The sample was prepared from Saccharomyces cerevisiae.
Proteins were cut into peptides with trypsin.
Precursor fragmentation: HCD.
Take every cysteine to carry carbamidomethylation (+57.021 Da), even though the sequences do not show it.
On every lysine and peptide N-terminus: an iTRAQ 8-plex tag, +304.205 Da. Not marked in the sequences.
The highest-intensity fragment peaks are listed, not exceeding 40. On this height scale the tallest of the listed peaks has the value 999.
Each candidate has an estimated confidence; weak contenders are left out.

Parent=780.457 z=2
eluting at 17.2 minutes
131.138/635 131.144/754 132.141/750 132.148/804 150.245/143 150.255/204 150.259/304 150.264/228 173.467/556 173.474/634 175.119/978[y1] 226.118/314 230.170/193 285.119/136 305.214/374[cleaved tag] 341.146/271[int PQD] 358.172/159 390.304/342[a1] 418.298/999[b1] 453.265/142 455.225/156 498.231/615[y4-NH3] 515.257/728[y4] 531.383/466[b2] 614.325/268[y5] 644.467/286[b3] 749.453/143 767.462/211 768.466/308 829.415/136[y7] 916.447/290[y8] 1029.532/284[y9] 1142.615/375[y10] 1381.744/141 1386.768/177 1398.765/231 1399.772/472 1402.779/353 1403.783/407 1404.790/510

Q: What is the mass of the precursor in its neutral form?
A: Evaluating 2 × (m/z − 1.00728) gives 1558.899 Da.

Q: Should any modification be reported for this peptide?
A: No, none to report.

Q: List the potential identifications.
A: LIISNTVPQDR [confident]

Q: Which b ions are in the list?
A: b1, b2 and b3.